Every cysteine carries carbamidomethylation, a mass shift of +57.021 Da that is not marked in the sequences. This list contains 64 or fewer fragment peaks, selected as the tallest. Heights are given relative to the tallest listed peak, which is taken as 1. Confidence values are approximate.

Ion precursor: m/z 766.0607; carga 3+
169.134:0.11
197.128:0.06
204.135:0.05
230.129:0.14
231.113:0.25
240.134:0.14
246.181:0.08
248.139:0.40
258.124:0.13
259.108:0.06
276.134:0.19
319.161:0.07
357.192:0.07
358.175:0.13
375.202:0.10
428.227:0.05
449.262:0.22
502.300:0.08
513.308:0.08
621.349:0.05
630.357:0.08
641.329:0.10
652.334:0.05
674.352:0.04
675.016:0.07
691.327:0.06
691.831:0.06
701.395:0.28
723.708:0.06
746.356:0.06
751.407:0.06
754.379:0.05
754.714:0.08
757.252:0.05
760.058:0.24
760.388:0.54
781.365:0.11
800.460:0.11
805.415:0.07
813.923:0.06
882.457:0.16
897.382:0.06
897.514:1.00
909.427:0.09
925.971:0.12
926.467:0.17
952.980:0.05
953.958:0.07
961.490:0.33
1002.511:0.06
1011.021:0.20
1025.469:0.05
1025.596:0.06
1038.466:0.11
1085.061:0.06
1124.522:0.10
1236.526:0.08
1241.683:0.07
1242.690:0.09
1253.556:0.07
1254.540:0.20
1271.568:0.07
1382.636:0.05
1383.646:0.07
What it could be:
* QFVASHQQESEKPVAQQQVK (confidence 99%)
Intensity explained: 81%
Bonds covered: 13 of 19
Taxon: Entamoeba histolytica
Observed mass: 2295.160 Da
Residues whose order the peaks leave open: Q1-F2, Q7-E9, S10-E11, V19-K20
Annotation: 897.514 (y8) | 760.388 (precursor-NH3³⁺) | 248.139 (a2) | 961.490 (y17²⁺) | 701.395 (y6) | 760.058 (precursor-H2O³⁺) | 449.262 (y8²⁺) | 1011.021 (y18²⁺) | 1254.540 (b11-NH3) | 276.134 (b2) | 926.467 (y16²⁺ isotope) | 882.457 (y15²⁺) | 258.124 (b2-H2O) | 358.175 (b3-NH3) | 925.971 (y16²⁺) | 169.134 (int PV-CO) | 1038.466 (b9-NH3) | 781.365 (b7-NH3) | 800.460 (y7) | 641.329 (y17³⁺) | 375.202 (b3) | 1124.522 (b10-H2O) | 909.427 (b8-NH3) | 1242.690 (y11 isotope) | 513.308 (y9²⁺) | 246.181 (y2) | 502.300 (y4) | 630.357 (y5) | 1253.556 (b11-H2O) | 805.415 (y14-NH3²⁺) | 1241.683 (y11) | 1383.646 (b12-NH3 isotope) | 357.192 (b3-H2O) | 1271.568 (b11) | 197.128 (int PV) | 691.831 (b12-H2O²⁺ isotope) | 1002.511 (y18-NH3²⁺) | 691.327 (b12-H2O²⁺) | 259.108 (b2-NH3) | 813.923 (y14²⁺) | 428.227 (b4-H2O) | 621.349 (y11²⁺) | 1382.636 (b12-NH3) | 674.352 (y18³⁺)

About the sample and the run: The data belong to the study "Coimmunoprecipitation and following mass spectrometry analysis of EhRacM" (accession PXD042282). Sample: Entamoeba histolytica HM-1:IMSS. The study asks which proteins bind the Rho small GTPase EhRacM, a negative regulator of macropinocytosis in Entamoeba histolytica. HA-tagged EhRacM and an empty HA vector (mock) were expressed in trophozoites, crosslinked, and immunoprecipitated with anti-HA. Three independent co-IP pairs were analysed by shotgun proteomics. Recorded for this sample: strain: HM-1:IMSS; material: trophozoites; genotype: empty vector (pEhEx-HA mock); treatment: DSP crosslinking; medium: BIS medium; extract: anti-HA co-immunoprecipitation eluate. Protease for the digest: trypsin. Measurements were performed with Orbitrap Fusion Lumos as the instrument.